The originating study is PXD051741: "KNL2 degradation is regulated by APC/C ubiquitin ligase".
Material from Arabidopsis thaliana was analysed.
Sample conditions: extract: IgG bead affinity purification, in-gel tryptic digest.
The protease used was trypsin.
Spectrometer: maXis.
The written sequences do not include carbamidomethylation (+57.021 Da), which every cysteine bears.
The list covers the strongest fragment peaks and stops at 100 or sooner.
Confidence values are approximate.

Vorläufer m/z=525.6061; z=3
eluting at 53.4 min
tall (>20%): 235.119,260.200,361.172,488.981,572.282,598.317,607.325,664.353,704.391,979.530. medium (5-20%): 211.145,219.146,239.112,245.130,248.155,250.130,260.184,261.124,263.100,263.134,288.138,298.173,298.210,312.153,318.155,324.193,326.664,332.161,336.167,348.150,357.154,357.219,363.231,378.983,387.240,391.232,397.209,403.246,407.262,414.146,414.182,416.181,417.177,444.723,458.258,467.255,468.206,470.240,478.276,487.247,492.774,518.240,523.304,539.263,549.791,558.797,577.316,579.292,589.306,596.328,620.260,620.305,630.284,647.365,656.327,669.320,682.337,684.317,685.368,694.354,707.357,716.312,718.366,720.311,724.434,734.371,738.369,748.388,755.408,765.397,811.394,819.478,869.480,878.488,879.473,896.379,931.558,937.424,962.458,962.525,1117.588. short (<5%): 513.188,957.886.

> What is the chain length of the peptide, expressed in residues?
13 residues long.

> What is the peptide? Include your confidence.
VFDPHTITWSMLK (0.99)

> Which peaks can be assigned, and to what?
219.146 is a2, 260.200 is y2, 318.155 is internal PHT-H2O, 336.167 is internal PHT, 391.232 is y3, 478.276 is y4, 549.791 is y9-H2O(2+), 558.797 is y9(2+), 598.317 is y10-H2O(2+), 607.325 is y10(2+), 656.327 is y11-NH3(2+), 664.353 is y5, 738.369 is y12(2+), 765.397 is y6, 878.488 is y7, 979.530 is y8

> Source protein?
Acyl-CoA-binding domain-containing protein 4 (ACBP4, Q9MA55), residues 274 to 286; the same sequence is also encoded elsewhere (other genes: 4).

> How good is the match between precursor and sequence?
The calculated m/z comes out at 525.6060, for an error of +0.1 ppm.

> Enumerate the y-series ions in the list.
y2, y3, y4, y5, y6, y7, y8, y9, y10 and y12.